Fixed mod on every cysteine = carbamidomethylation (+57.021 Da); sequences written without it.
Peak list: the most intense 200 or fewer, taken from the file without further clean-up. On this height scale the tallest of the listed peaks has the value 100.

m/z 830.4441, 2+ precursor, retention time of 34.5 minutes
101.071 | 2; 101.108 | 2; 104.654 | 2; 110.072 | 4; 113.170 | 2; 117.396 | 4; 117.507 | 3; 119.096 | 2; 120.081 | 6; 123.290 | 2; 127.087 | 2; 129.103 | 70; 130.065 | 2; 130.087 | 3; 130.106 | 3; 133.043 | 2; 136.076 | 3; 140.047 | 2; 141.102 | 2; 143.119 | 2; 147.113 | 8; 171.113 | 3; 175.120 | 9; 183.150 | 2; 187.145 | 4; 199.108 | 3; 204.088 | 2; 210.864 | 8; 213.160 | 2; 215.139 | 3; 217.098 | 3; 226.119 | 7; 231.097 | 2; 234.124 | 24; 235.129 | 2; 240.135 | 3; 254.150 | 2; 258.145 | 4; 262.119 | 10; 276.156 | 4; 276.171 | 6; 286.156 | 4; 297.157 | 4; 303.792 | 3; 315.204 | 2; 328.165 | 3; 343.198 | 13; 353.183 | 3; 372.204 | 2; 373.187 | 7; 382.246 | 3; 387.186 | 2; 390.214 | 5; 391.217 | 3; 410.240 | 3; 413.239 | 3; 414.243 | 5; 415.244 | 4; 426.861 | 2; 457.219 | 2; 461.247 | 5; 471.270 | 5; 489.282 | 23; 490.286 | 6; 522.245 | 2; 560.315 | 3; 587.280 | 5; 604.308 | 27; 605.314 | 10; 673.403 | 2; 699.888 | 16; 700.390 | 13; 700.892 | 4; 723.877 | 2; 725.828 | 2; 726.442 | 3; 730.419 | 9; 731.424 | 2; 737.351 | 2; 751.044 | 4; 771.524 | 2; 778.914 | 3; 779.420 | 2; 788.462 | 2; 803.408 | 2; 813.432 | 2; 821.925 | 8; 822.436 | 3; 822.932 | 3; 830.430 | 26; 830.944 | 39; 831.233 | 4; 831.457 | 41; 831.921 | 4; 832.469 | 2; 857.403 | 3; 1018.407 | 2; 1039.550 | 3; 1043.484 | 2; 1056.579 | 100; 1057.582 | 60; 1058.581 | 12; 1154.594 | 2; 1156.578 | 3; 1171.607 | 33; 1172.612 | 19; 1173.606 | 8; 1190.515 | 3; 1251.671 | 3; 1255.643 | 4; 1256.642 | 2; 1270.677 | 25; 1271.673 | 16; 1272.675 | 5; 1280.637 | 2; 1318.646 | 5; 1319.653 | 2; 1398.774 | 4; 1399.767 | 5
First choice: NFKVDPQTGIVNTAR (0.99)
Modifications: none | Molecular formula: C72H118N22O23 | Calculated monoisotopic mass: 1658.8740 Da | Explained intensity: 58% | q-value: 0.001 | Protein: Protocadherin-like protein (LOC116305383, A0A6P8IZC5) | Observed mass: 1658.874 Da
Annotation: imm. Q at 101.071; imm. K at 101.108; imm. F at 120.081; internal GI-CO at 143.119; internal GI at 171.113; y1 at 175.120; internal IV at 213.160; internal PQ at 226.119; a2 at 234.124; a2 isotope at 235.129; b2 at 262.119; internal FK at 276.171; internal KVD at 343.198; b3-H2O at 372.204; b3-NH3 at 373.187; b3 at 390.214; b3 isotope at 391.217; y4 at 461.247; b4-H2O at 471.270; b4 at 489.282; b4 isotope at 490.286; y5 at 560.315; b5-NH3 at 587.280; b5 at 604.308; b5 isotope at 605.314; y6 at 673.403; y13++ at 699.888; y13++ isotope at 700.390; y13++ 2nd isotope at 700.892; y7 at 730.419; y7 isotope at 731.424; p-NH3++ at 821.925; y10-NH3 at 1039.550; y10 at 1056.579; y10 isotope at 1057.582; y10 2nd isotope at 1058.581; y11 at 1171.607; y11 isotope at 1172.612; y11 2nd isotope at 1173.606; y12 at 1270.677; y12 isotope at 1271.673; y12 2nd isotope at 1272.675; y13 at 1398.774; y13 isotope at 1399.767

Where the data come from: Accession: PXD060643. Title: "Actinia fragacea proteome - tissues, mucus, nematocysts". Biological source: Actinia fragacea. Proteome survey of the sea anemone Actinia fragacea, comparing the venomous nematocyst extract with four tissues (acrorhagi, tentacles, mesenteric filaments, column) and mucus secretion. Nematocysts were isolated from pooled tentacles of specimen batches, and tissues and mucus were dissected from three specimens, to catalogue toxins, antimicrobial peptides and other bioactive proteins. Sample details: extract: SDT buffer protein extract, trypsin digest. Protease: trypsin. Recorded with HCD fragmentation (instrument: Q Exactive HF).